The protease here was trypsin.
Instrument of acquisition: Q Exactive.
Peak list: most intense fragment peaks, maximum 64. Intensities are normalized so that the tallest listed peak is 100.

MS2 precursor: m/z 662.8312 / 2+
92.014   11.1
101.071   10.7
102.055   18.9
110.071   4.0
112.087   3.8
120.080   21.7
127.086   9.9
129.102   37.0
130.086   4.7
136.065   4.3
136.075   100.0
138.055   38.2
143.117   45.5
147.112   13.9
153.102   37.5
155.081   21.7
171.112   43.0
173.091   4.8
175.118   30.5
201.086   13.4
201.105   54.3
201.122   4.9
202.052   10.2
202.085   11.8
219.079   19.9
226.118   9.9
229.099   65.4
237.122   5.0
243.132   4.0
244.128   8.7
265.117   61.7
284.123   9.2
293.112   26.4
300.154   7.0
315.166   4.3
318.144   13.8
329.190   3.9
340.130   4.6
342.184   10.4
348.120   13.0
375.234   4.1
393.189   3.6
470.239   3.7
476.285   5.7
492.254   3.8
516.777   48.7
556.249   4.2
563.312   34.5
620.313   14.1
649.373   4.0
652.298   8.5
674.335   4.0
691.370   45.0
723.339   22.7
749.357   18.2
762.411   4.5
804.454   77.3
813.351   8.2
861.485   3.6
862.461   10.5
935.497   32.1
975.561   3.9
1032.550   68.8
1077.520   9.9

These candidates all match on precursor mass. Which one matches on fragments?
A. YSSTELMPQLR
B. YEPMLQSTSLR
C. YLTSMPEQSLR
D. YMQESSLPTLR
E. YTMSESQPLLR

YEPMLQSTSLR (B).

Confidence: 99%
Ion assignments:
immonium Y: 136.075
y7: 804.454
y9: 1032.550
int(PM): 229.099
a2: 265.117
int(PM-CO): 201.105
y9²⁺: 516.777
y6: 691.370
y5: 563.312
y8: 935.497
y1: 175.118
b2: 293.112
immonium E: 102.055
immonium Q: 101.071
int(PML): 342.184
y4: 476.285
int(SL): 201.122
y3: 375.234
immonium R-NH3: 112.087
int(PMLQ): 470.239